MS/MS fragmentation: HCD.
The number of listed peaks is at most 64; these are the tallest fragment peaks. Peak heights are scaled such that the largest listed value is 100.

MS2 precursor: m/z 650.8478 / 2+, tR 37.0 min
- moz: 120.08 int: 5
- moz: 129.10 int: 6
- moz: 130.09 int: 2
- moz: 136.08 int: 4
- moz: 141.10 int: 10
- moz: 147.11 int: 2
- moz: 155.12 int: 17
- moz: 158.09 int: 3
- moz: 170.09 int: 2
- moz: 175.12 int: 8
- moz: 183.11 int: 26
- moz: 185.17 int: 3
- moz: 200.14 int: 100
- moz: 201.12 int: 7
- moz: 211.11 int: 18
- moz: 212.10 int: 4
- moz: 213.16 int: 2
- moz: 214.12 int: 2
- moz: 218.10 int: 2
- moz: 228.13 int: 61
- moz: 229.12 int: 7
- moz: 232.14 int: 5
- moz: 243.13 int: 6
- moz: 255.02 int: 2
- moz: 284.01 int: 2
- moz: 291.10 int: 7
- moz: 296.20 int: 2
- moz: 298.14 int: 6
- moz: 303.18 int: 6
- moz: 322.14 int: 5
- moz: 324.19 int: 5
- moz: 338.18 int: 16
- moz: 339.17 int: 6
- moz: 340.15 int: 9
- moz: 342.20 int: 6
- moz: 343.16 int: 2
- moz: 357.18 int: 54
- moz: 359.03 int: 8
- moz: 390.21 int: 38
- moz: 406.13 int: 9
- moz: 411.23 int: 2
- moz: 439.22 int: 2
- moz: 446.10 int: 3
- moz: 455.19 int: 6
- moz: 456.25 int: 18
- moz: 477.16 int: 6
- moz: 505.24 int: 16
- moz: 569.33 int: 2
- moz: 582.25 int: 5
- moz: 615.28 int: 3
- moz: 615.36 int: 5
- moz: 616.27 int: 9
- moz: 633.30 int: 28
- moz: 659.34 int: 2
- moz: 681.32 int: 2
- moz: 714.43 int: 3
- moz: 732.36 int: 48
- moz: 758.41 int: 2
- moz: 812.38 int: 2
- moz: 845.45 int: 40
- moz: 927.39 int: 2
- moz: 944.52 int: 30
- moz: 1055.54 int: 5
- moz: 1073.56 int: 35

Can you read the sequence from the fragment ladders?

The precursor at m/z 650.8478 with charge 2+ has a neutral mass of 1299.681 Da.

Take water plus a proton (19.018) as the start and read the y series from the C-terminus:
y1 175.12: +156.10 = R
y2 232.14: +57.02 = G
y3 303.18: +71.04 = A
y4 390.21: +87.03 = S
y5 505.24: +115.03 = D
y6 633.30: +128.06 = Q
y7 732.36: +99.06 = V
y8 845.45: +113.09 = L/I
y9 944.52: +99.07 = V
y10 1073.56: +129.04 = E
Remaining mass between the last y ion and MH+: 227.13 = a gap that may be A + R, or L/I + N, or Q + V (this step gives no order)

b series | from N-terminus | start H+ (1.007):
b2 228.13: +227.12 = a gap that may be A + R, or L/I + N, or Q + V (this step gives no order)
b3 357.18: +129.05 = E
b4 456.25: +99.07 = V
b5 569.33: +113.08 = L/I

From these steps alone: [gap 227.12]EVLVQDSAGR. I and L are not distinguished.

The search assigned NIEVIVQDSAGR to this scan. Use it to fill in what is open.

NI weighs 227.127, for the gap of 227.12.
Total: 1299.678 Da calculated, 1299.681 Da from the precursor.

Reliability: 0.99
Fragment ions: {"200.14": "a2", "228.13": "b2", "357.18": "b3", "732.36": "y7", "845.45": "y8", "390.21": "y4", "1073.56": "y10", "944.52": "y9", "633.30": "y6", "211.11": "b2-NH3", "456.25": "b4", "505.24": "y5", "616.27": "y6-NH3", "340.15": "b3-NH3", "175.12": "y1", "201.12": "internal EV-CO", "229.12": "internal EV", "342.20": "internal IEV", "339.17": "b3-H2O", "243.13": "internal IE", "303.18": "y3", "1055.54": "y10-H2O", "324.19": "internal IEV-H2O", "232.14": "y2", "158.09": "y1-NH3", "185.17": "internal VI-CO", "439.22": "b4-NH3", "569.33": "b5", "343.16": "internal VQD", "213.16": "internal VI"}